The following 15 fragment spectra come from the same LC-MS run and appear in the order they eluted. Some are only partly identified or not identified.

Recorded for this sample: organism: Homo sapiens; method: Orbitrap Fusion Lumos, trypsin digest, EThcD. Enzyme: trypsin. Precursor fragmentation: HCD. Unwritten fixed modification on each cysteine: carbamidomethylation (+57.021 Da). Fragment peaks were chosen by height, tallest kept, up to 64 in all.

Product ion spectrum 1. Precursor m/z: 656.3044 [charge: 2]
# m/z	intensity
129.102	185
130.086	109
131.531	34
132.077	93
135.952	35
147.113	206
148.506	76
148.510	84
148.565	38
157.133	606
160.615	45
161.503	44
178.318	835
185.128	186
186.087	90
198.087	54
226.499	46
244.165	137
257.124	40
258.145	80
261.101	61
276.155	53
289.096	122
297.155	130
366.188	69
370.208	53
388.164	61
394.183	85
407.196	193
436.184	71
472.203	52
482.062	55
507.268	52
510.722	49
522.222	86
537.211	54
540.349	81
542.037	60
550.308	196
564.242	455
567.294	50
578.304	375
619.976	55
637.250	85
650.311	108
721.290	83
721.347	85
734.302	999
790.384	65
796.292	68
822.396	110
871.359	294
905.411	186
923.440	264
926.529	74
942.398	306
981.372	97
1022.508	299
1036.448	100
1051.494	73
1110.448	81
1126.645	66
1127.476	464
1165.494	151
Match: AIGQAHPDDMEK, probability 99%
Precursor error: +1.3 ppm
Assigned peaks: y1-H2O (129.102) | y1-NH3 (130.086) | y1 (147.113) | a2 (157.133) | b2 (185.128) | int GQ (186.087) | int GQA (257.124) | y2-H2O (258.145) | y2 (276.155) | b4 (370.208) | int GQAH (394.183) | y3 (407.196) | y7(2+) (436.184) | y4 (522.222) | a6 (550.308) | y10(2+) (564.242) | b6 (578.304) | y5 (637.250) | y6 (734.302) | b8 (790.384) | y7 (871.359) | b9 (905.411) | y8 (942.398) | b10 (1036.448) | y10-NH3 (1110.448) | y10 (1127.476) | b11 (1165.494)

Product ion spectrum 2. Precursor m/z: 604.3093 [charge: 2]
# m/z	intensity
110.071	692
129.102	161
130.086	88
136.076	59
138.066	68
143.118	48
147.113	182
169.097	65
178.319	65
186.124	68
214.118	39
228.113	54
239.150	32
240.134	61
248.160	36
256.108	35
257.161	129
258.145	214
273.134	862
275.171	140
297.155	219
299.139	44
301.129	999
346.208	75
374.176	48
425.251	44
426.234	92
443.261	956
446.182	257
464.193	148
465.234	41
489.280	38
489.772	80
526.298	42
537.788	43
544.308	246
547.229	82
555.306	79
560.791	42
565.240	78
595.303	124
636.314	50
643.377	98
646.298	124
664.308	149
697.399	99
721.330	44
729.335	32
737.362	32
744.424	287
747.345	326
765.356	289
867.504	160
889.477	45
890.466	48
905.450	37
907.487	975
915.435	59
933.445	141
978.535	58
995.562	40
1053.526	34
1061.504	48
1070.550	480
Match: HYYTVTPAQK, probability 99%
Precursor error: +0.6 ppm
Assigned peaks: imm. H (110.071) | y1-H2O (129.102) | y1-NH3 (130.086) | imm. Y (136.076) | y1 (147.113) | int PA (169.097) | y2-H2O (257.161) | y2-NH3 (258.145) | a2 (273.134) | y2 (275.171) | int PAQ (297.155) | b2 (301.129) | y3 (346.208) | b6-H2O(2+) (374.176) | y4-H2O (425.251) | y4-NH3 (426.234) | y4 (443.261) | b3-H2O (446.182) | b3 (464.193) | int YTVT (465.234) | y5-H2O (526.298) | y5 (544.308) | b4-H2O (547.229) | b4 (565.240) | parent-H2O(2+) (595.303) | a5 (636.314) | y6 (643.377) | b5-H2O (646.298) | b5 (664.308) | a6 (737.362) | y7 (744.424) | b6-H2O (747.345) | b6 (765.356) | y8-H2O (889.477) | y8-NH3 (890.466) | a8 (905.450) | y8 (907.487) | b8-H2O (915.435) | b8 (933.445) | y9-NH3 (1053.526) | b9 (1061.504) | y9 (1070.550)

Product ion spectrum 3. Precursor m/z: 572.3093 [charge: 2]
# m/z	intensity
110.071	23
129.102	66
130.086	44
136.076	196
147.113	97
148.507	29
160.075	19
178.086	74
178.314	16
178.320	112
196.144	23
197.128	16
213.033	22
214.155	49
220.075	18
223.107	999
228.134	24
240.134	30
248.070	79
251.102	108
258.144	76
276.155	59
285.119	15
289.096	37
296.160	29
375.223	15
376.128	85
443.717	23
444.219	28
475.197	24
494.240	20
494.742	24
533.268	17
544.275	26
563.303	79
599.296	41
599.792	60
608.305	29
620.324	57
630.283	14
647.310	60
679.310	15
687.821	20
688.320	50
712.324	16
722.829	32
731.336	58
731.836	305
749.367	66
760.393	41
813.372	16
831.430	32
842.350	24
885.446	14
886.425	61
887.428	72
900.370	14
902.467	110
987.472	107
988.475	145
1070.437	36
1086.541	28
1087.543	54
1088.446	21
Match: QIAALNNNASK, probability 45%; or QIAAINNNASK, probability 45%
Mass alone cannot separate the I and L versions.
Assigned peaks under the best match: y1-H2O (129.102) | y1-NH3 (130.086) | y1 (147.113) | a2 (214.155) | b3-NH3 (296.160) | y5 (533.268) | parent-H2O(2+) (563.303) | y6-NH3 (630.283) | y6 (647.310) | y7 (760.393) | y8 (831.430) | y9-NH3 (885.446) | y9 (902.467)

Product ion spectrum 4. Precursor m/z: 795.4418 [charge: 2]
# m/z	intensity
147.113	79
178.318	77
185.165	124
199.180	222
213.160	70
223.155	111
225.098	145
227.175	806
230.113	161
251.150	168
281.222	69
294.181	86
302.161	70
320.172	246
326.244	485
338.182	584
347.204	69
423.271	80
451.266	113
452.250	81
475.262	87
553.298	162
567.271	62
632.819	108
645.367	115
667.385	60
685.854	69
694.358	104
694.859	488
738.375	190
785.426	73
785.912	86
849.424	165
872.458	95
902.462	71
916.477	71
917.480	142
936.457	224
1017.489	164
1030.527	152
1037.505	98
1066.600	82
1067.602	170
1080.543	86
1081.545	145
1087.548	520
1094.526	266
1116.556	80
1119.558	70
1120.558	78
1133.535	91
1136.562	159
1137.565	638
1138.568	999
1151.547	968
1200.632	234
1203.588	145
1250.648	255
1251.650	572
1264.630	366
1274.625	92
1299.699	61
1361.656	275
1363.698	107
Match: LLVIGGTSGM(+15.99)GLQTAR, probability 99%
Precursor error: +5.3 ppm
Assigned peaks: a2 (199.180) | b2 (227.175) | b3 (326.244) | y3 (347.204) | y4 (475.262) | y12-H2O(2+) (567.271) | y13(2+) (632.819) | y6 (645.367) | y8-CH4SO (785.426) | y8 (849.424) | y9-CH4SO (872.458) | y9 (936.457) | y11-CH4SO (1030.527) | y10 (1037.505) | y12-CH4SO (1087.548) | y11 (1094.526) | y12-H2O (1133.535) | y12 (1151.547) | y13-CH4SO (1200.632) | y13 (1264.630) | y14-CH4SO (1299.699) | y14 (1363.698)
Probable co-eluting peptide: ISHLGYSYITGTFK [z=2] - y1 (147.113) | y2 (294.181) | b3 (338.182) | b4 (451.266) | y4 (452.250) | y5 (553.298) | y8 (916.477) | y10 (1136.562)

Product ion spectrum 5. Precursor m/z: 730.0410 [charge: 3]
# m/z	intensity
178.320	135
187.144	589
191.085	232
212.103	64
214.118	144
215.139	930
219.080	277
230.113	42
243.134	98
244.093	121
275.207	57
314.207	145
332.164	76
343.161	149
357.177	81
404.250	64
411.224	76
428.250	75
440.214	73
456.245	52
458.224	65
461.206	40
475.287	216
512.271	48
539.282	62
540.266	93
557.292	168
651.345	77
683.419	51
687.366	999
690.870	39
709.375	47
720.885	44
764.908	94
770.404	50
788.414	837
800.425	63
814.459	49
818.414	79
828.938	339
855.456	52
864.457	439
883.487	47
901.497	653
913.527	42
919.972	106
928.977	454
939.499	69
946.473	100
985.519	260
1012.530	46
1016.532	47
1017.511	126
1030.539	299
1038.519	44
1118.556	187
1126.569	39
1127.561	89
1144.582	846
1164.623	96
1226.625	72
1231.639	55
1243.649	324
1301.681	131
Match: SMIEAGAAGVHFEDQLASVKK, probability 90%
Precursor error: +0.8 ppm
Assigned peaks: a2 (191.085) | b2 (219.080) | y2 (275.207) | b3 (332.164) | int DQL (357.177) | b4 (461.206) | y11(2+) (651.345) | y14(2+) (764.908) | y15(2+) (800.425) | y16(2+) (828.938) | y17-H2O(2+) (855.456) | y17(2+) (864.457) | y18-H2O(2+) (919.972) | y18(2+) (928.977) | y19(2+) (985.519) | y10 (1164.623) | y11 (1301.681)

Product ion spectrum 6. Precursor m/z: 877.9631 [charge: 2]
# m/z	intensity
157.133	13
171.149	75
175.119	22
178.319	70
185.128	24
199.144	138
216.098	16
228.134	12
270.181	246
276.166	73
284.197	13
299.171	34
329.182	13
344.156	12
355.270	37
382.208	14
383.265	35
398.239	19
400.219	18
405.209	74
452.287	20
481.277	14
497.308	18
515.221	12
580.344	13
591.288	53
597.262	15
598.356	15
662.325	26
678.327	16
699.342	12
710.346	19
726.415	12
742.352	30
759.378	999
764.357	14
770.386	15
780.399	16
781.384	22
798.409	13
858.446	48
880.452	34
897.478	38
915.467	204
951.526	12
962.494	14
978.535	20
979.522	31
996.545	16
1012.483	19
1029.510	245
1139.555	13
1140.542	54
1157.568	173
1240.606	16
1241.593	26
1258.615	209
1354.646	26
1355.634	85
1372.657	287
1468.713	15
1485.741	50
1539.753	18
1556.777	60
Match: VVALNTQNGVPAWETR, probability 99%
Precursor error: +0.3 ppm
Assigned peaks: int AL-CO (157.133) | a2 (171.149) | y1 (175.119) | int AL (185.128) | b2 (199.144) | int NT (216.098) | int LN (228.134) | b3 (270.181) | y2 (276.166) | int VAL (284.197) | int ALN (299.171) | int LNT (329.182) | int NTQ (344.156) | a4 (355.270) | b4 (383.265) | int VALN (398.239) | int ALNT (400.219) | y3 (405.209) | b5 (497.308) | b6-H2O (580.344) | y4 (591.288) | b6 (598.356) | y5 (662.325) | b7 (726.415) | y6-NH3 (742.352) | y6 (759.378) | y14-NH3(2+) (770.386) | y7 (858.446) | b9-NH3 (880.452) | b9 (897.478) | y8 (915.467) | b10-H2O (978.535) | b10-NH3 (979.522) | b10 (996.545) | y9-NH3 (1012.483) | y9 (1029.510) | y10-H2O (1139.555) | y10-NH3 (1140.542) | y10 (1157.568) | y11-H2O (1240.606) | y11-NH3 (1241.593) | y11 (1258.615) | y12-H2O (1354.646) | y12-NH3 (1355.634) | y12 (1372.657) | y13-NH3 (1468.713) | y13 (1485.741) | y14-NH3 (1539.753) | y14 (1556.777)

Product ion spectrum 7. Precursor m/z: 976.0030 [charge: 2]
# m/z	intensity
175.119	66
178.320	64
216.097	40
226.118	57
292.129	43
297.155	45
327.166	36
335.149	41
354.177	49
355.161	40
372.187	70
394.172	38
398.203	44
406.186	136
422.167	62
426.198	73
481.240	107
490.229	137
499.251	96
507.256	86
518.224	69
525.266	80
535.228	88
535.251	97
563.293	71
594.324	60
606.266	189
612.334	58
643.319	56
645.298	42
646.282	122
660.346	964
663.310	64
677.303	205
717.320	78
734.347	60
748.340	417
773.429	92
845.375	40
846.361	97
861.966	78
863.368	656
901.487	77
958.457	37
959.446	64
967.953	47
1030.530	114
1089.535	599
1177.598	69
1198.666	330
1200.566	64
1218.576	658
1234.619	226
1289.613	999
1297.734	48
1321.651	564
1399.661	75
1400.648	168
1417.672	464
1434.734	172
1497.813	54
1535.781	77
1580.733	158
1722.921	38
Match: SLNTTISGFEQLPPQYR, probability 99%
Precursor error: +3.5 ppm
Assigned peaks: y1 (175.119) | int SGF (292.129) | b3-H2O (297.155) | b4-H2O (398.203) | b5-H2O (499.251) | y8-NH3(2+) (507.256) | y4 (563.293) | b6-H2O (612.334) | y5-NH3 (643.319) | y5 (660.346) | y6 (773.429) | y7 (901.487) | y8 (1030.530) | y9 (1177.598) | y10 (1234.619) | y11 (1321.651) | y12 (1434.734) | y13 (1535.781)
Probable co-eluting peptide: LGSNYQAELLDAAAEACR [z=2] - y2 (335.149) | b4 (372.187) | y3 (406.186) | y4 (535.228) | b5 (535.251) | y5 (606.266) | b6 (663.310) | y6 (677.303) | b7 (734.347) | y7 (748.340) | y8 (863.368) | y10 (1089.535) | y11 (1218.576) | y12 (1289.613) | y13 (1417.672) | y14 (1580.733)

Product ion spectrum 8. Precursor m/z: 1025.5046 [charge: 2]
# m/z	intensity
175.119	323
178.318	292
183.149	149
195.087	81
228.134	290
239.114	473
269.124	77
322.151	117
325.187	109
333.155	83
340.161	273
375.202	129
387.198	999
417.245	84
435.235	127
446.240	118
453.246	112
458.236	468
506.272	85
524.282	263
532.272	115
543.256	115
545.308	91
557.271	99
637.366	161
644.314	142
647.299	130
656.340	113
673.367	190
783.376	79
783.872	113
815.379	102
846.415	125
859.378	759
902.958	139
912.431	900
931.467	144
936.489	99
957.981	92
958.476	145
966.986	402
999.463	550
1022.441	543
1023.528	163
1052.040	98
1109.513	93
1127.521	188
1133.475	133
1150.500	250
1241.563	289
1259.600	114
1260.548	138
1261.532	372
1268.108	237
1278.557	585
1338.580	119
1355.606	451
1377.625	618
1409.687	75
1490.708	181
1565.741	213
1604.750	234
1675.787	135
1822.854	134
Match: VQFANLVQQYPDDDELR, probability 90%
Precursor error: +7.0 ppm
Assigned peaks: y1 (175.119) | b2 (228.134) | int FAN (333.155) | b3 (375.202) | y3 (417.245) | b4 (446.240) | y4 (532.272) | b5-NH3 (543.256) | y5 (647.299) | b6-NH3 (656.340) | b6 (673.367) | y7 (859.378) | y8 (1022.441) | y9-NH3 (1133.475) | y9 (1150.500) | y10-H2O (1260.548) | y10-NH3 (1261.532) | y10 (1278.557) | y11 (1377.625) | y12 (1490.708) | y13 (1604.750) | y14 (1675.787) | y15 (1822.854)

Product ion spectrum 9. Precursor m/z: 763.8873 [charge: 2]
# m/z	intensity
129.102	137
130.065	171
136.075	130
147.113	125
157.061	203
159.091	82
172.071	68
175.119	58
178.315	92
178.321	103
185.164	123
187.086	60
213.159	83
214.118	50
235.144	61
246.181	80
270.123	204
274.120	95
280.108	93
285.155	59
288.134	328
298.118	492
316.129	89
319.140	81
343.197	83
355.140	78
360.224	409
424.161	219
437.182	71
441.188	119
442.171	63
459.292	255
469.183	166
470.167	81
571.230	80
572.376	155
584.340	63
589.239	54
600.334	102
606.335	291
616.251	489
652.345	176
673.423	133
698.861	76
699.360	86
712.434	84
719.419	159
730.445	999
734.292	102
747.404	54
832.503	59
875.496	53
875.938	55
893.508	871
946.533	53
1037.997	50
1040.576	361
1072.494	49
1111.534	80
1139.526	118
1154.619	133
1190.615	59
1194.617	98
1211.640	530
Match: EWGNFYGTLVNVK, probability 99%
Precursor error: +2.3 ppm
Assigned peaks: y1-H2O (129.102) | imm. Y (136.075) | y1 (147.113) | imm. W (159.091) | int GN (172.071) | int LV-CO (185.164) | int LV (213.159) | int VN (214.118) | y2 (246.181) | a2 (288.134) | b2-H2O (298.118) | b2 (316.129) | int GNF (319.140) | y3-NH3 (343.197) | b3-H2O (355.140) | y3 (360.224) | y4 (459.292) | b4-H2O (469.183) | b4-NH3 (470.167) | y5 (572.376) | b5-H2O (616.251) | y6 (673.423) | y12(2+) (699.360) | y7-H2O (712.434) | y7 (730.445) | y8-H2O (875.496) | y8 (893.508) | y9 (1040.576) | y10 (1154.619) | y11-NH3 (1194.617) | y11 (1211.640)
Probable co-eluting peptide: VYKDAPHGFAVTHAQQLNEDLLGFLNR [z=4] - y1 (175.119) | y5 (606.335) | y6 (719.419) | y7 (832.503) | y10 (1190.615)

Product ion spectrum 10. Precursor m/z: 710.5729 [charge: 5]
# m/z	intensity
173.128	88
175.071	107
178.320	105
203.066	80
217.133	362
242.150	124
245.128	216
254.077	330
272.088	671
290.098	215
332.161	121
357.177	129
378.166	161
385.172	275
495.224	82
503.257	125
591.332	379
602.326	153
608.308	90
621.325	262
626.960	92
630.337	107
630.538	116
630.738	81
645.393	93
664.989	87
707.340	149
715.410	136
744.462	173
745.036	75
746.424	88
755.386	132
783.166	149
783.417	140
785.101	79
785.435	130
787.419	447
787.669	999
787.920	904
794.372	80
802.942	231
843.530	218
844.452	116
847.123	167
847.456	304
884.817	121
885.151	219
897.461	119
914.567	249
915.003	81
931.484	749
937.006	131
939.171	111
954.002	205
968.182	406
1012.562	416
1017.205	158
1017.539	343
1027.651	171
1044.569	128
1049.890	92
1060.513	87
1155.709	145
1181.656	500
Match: DSSIPFSYIADGSGKPVGYSHDIQLAVVEQLKK, probability 90%
Precursor error: +2.3 ppm
Assigned peaks: a2 (175.071) | b2 (203.066) | b3-H2O (272.088) | b3 (290.098) | int PFS (332.161) | int DIQ (357.177) | b4-H2O (385.172) | int PFSY (495.224) | int PFSYI (608.308) | y5 (645.393) | y6 (744.462) | y22(3+) (785.101) | y22(3+) isotope (785.435) | y7 (843.530) | y24(3+) (847.123) | y24(3+) isotope (847.456) | y25(3+) (884.817) | y25(3+) isotope (885.151) | y8 (914.567) | y26(3+) (939.171) | y27(3+) (968.182) | y18(2+) (1012.562) | y28(3+) (1017.205) | y28(3+) isotope (1017.539) | y9 (1027.651) | y10 (1155.709)

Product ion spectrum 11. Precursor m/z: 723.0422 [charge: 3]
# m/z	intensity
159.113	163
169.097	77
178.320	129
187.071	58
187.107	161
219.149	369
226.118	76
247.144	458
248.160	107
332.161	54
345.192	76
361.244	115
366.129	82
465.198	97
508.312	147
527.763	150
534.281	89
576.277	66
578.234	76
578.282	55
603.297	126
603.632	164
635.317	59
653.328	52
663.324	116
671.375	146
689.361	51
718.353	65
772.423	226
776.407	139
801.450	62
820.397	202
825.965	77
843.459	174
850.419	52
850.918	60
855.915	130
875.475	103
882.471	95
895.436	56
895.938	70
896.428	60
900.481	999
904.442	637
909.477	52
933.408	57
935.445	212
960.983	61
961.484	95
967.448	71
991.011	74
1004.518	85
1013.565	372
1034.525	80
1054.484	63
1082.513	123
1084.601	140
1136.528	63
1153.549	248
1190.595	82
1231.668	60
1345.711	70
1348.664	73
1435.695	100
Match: FVIPAGFSGTWEVLEACRK, probability 99%
Precursor error: +5.3 ppm
Assigned peaks: a2 (219.149) | int PAG (226.118) | b2 (247.144) | y4 (534.281) | y16(3+) (603.297) | y16(3+) isotope (603.632) | y5 (663.324) | y12(2+) (718.353) | y6 (776.407) | y14(2+) (820.397) | y15(2+) (855.915) | y7 (875.475) | y16-H2O(2+) (895.436) | y16-H2O(2+) isotope (895.938) | y16(2+) (904.442) | y17(2+) (960.983) | y17(2+) isotope (961.484) | y8 (1004.518) | y9 (1190.595) | y11 (1348.664) | y12 (1435.695)
Probable co-eluting peptide: VSYDIDKNFAIGATYFLTK [z=3] - b2 (187.107) | y2 (248.160) | y3 (361.244) | b4 (465.198) | y4 (508.312) | b5 (578.282) | y5 (671.375) | y6 (772.423) | y7 (843.459) | y8 (900.481) | b8 (935.445) | y9 (1013.565) | b9 (1082.513) | y10 (1084.601) | b10 (1153.549) | y11 (1231.668) | y12 (1345.711)

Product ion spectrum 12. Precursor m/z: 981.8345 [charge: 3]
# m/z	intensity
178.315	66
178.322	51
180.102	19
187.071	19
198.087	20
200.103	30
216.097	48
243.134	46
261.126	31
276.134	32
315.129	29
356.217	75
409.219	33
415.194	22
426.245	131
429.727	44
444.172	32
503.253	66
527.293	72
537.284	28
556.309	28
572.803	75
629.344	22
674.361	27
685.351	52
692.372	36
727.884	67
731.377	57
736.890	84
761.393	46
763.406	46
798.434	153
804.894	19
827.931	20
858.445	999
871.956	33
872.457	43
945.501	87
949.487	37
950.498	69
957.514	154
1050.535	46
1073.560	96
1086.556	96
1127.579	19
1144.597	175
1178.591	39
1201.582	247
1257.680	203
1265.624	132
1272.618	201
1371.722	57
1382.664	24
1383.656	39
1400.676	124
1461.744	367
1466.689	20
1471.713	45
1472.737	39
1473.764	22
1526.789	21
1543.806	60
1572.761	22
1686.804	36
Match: KGEQLEIFQAINTAQADEVPSFTPGPR, probability 99%
Precursor error: +1.4 ppm
Assigned peaks: int GE (187.071) | int NT-H2O (198.087) | int QA (200.103) | int NT (216.097) | int FQ (276.134) | int GEQ (315.129) | y4-NH3 (409.219) | int NTAQ (415.194) | y4 (426.245) | y8(2+) (429.727) | int QADE (444.172) | y5 (527.293) | b9(2+) (537.284) | b5 (556.309) | b10(2+) (572.803) | b11(2+) (629.344) | y6 (674.361) | b6 (685.351) | b13-H2O(2+) (727.884) | b13(2+) (736.890) | y7 (761.393) | b14-H2O(2+) (763.406) | b7 (798.434) | b15-NH3(2+) (827.931) | y8 (858.445) | b16(2+) (871.956) | b16(2+) isotope (872.457) | b8 (945.501) | y9 (957.514) | b9 (1073.560) | y10 (1086.556) | b10-NH3 (1127.579) | b10 (1144.597) | y11 (1201.582) | b11 (1257.680) | y12 (1272.618) | b12 (1371.722) | y13-H2O (1382.664) | y13-NH3 (1383.656) | y13 (1400.676) | y14 (1471.713) | b14-NH3 (1526.789) | b14 (1543.806) | y15 (1572.761) | y16 (1686.804)
Probable co-eluting peptide: LELM(+15.99)PVSQTWAGFAIER [z=2] - b2 (243.134) | b3 (356.217) | b4 (503.253) | y6 (692.372) | y8 (949.487) | y9 (1050.535) | y10 (1178.591) | y11 (1265.624) | y13 (1461.744)

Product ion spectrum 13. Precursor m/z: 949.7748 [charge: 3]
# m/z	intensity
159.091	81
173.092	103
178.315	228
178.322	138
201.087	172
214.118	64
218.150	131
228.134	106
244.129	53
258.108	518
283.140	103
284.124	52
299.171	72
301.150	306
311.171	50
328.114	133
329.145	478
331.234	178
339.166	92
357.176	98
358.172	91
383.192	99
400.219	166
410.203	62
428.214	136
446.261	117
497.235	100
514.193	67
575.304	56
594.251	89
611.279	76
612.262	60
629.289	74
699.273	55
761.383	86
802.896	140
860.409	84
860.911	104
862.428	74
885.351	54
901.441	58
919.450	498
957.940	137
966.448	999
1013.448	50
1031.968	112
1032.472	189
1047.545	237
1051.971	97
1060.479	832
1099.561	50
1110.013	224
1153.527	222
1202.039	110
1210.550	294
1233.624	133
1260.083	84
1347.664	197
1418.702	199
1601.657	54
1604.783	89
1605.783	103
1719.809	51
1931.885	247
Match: AEGAVNSVGMPDDWANWKGTWEDLAK, probability 99%
Precursor error: +2.0 ppm
Assigned peaks: imm. W (159.091) | a2 (173.092) | b2 (201.087) | int VN (214.118) | y2 (218.150) | int GAV (228.134) | int SVG (244.129) | b3 (258.108) | a4 (301.150) | int PDD (328.114) | b4 (329.145) | y3 (331.234) | int EGAV (357.176) | int NSVG (358.172) | a5 (400.219) | b5-H2O (410.203) | b5 (428.214) | y4 (446.261) | int PDDW (514.193) | y5 (575.304) | b7-H2O (611.279) | b7-NH3 (612.262) | b7 (629.289) | int PDDWAN (699.273) | y6 (761.383) | y13(2+) (802.896) | y14(2+) (860.409) | y14(2+) isotope (860.911) | y7 (862.428) | y8-H2O (901.441) | y8 (919.450) | y16-NH3(2+) (957.940) | y16(2+) (966.448) | y17(2+) (1031.968) | y17(2+) isotope (1032.472) | y9 (1047.545) | y18-NH3(2+) (1051.971) | y18(2+) (1060.479) | y19(2+) (1110.013) | y20(2+) (1153.527) | y21-NH3(2+) (1202.039) | y21(2+) (1210.550) | y10 (1233.624) | y22(2+) (1260.083) | y11 (1347.664) | y12 (1418.702) | y13 (1604.783) | y13 isotope (1605.783) | y14 (1719.809) | y16 (1931.885)

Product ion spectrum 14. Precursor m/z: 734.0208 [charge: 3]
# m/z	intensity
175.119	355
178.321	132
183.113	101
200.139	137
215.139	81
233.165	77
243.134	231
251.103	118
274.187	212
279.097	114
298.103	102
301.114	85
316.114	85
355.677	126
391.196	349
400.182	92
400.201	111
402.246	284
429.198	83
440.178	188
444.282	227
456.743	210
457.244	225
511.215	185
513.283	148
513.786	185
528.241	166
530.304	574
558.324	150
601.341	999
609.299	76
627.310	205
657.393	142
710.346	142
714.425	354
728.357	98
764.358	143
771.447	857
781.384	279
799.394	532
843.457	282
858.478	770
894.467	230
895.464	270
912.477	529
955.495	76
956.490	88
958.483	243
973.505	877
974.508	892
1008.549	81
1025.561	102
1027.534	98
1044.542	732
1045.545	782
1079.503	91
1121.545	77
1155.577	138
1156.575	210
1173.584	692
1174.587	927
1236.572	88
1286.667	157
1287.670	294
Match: LFGFEVDGVDYDADVNPTVK, probability 90%
Precursor error: +1.5 ppm
Assigned peaks: a2 (233.165) | y4 (444.282) | y5 (558.324) | y6 (657.393) | y8 (843.457) | y9 (958.483) | b10 (1079.503) | y10 (1121.545) | y11 (1236.572)
Probable co-eluting peptide: QVNDAVTALIEADSGLAQQVR [z=3] - y1 (175.119) | y2 (274.187) | y3 (402.246) | b5 (528.241) | y4 (530.304) | y5 (601.341) | b6 (627.310) | y6 (714.425) | b7 (728.357) | y7 (771.447) | b8 (799.394) | y8 (858.478) | b9 (912.477) | y9 (973.505) | b10 (1025.561) | y10 (1044.542) | y11 (1173.584) | y12 (1286.667)

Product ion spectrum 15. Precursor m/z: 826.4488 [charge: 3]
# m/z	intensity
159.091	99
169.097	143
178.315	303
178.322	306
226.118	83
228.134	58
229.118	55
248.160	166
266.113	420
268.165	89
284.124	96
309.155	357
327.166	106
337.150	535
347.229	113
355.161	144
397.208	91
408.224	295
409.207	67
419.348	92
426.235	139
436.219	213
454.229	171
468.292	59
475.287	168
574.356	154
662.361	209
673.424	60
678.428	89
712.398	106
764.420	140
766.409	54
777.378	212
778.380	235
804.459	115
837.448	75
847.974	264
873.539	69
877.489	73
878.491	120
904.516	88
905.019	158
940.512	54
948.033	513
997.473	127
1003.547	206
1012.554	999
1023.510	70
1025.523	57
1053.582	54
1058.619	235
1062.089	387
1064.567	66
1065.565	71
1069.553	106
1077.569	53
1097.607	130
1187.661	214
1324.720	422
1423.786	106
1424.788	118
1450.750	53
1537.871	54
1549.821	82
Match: EGPAVESISALVHEGQSLVVQVTK, probability 99%
Precursor error: +2.9 ppm
Assigned peaks: int PA (169.097) | int GPA (226.118) | int VQ (228.134) | int VE (229.118) | y2 (248.160) | b3-H2O (266.113) | int PAV (268.165) | b3 (284.124) | a4 (327.166) | b4-H2O (337.150) | y3 (347.229) | b4 (355.161) | int PAVE (397.208) | a5 (426.235) | b5-H2O (436.219) | b5 (454.229) | y4 (475.287) | y5 (574.356) | y6 (673.424) | y13(2+) (712.398) | y22(3+) (764.420) | y15(2+) (804.459) | y16(2+) (847.974) | y8 (873.539) | y17(2+) (904.516) | y17(2+) isotope (905.019) | y18(2+) (948.033) | y19-H2O(2+) (1003.547) | y19(2+) (1012.554) | y20-NH3(2+) (1053.582) | y10 (1058.619) | y20(2+) (1062.089) | y21(2+) (1097.607) | y11 (1187.661) | y12 (1324.720) | y13 (1423.786) | y13 isotope (1424.788)